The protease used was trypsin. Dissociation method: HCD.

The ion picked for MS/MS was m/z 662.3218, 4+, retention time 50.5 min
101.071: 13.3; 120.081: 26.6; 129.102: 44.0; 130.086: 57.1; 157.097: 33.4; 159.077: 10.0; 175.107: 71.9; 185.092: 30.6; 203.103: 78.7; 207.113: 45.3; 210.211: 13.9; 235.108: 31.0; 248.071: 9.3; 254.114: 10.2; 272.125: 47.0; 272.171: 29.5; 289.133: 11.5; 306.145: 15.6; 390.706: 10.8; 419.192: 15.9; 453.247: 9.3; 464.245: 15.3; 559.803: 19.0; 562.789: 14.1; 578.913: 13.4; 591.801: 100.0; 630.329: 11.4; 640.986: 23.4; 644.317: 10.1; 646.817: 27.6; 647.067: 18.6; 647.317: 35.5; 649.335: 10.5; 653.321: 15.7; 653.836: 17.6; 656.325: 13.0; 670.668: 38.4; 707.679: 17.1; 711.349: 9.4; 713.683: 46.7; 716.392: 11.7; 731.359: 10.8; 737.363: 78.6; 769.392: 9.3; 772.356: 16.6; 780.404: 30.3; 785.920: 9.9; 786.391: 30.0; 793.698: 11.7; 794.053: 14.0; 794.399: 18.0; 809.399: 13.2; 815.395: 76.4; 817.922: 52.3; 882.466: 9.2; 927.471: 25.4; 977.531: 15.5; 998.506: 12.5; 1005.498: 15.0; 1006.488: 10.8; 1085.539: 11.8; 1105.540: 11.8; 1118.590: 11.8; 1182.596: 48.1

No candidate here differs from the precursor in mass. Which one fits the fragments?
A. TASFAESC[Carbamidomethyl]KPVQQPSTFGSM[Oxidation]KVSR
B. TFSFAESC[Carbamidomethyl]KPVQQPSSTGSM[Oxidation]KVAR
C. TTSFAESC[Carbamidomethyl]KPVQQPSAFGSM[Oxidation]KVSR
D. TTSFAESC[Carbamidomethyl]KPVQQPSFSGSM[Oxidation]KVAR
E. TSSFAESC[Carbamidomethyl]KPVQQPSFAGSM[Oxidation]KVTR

Pick C, TTSFAESC[Carbamidomethyl]KPVQQPSAFGSM[Oxidation]KVSR.

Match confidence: secure, 99%
Matched peaks: imm(Q) (101.071), imm(F) (120.081), internal-SA (159.077), a2 (175.107), b2-H2O (185.092), b2 (203.103), internal-SF-CO (207.113), internal-SF (235.108), internal-SC[Carbamidomethyl] (248.071), b3-H2O (272.125), internal-C[Carbamidomethyl]K (289.133), internal-SFA (306.145), y7++ (390.706), b4-H2O (419.192), internal-PVQQ (453.247), y8++ (464.245), y11-CH4SO++ (559.803), y11++ (591.801), y12-NH3++ (647.317), y18+++ (670.668), y13-NH3++ (711.349), y19+++ (713.683), y20+++ (737.363), y14++ (769.392), y7 (780.404), y15-CH4SO++ (785.920), y21+++ (786.391), y22+++ (815.395), y15++ (817.922), y8 (927.471), y9 (998.506), y18++ (1005.498), y10 (1085.539), y20++ (1105.540), y11-CH4SO (1118.590), y11 (1182.596)